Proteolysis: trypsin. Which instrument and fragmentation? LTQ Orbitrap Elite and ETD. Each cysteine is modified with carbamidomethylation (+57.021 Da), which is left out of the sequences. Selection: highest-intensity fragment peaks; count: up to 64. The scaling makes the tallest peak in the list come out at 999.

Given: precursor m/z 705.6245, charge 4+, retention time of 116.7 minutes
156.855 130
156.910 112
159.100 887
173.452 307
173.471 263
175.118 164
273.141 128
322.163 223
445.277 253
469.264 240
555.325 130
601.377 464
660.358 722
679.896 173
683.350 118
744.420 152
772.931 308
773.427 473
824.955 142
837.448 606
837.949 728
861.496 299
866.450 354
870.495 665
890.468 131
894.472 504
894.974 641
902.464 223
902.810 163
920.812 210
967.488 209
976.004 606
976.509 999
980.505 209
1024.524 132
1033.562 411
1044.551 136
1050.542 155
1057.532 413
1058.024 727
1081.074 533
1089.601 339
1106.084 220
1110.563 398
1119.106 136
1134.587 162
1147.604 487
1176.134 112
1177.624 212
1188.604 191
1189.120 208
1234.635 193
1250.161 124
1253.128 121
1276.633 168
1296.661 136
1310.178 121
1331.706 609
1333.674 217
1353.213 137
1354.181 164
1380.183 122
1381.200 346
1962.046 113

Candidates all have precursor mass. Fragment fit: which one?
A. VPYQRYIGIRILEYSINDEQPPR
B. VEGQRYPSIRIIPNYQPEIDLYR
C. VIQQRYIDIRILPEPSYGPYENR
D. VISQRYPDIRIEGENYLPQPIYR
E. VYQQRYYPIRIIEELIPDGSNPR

Option: D; peptide: VISQRYPDIRIEGENYLPQPIYR.

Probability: 0.99
Fragment annotation:
  175.118 y1
  773.427 y6
  159.100 z1
  322.163 z2
  660.358 z5
  870.495 z7
  1033.562 z8
  1147.604 z9
  1276.633 z10
  1333.674 z11
  866.450 z14(2+)
  980.505 z16(2+)
  1110.563 z18(2+)
  1188.604 z19(2+)
  445.277 c4
  601.377 c5
  861.496 c7
  1089.601 c9
  679.896 c11(2+)
  744.420 c12(2+)
  772.931 c13(2+)
  837.448 c14(2+)
  894.472 c15(2+)
  976.004 c16(2+)
  1081.074 c18(2+)
  1250.161 c21(2+)
  1331.706 c22(2+)
  837.949 c14(2+) isotope
  894.974 c15(2+) isotope
  976.509 c16(2+) isotope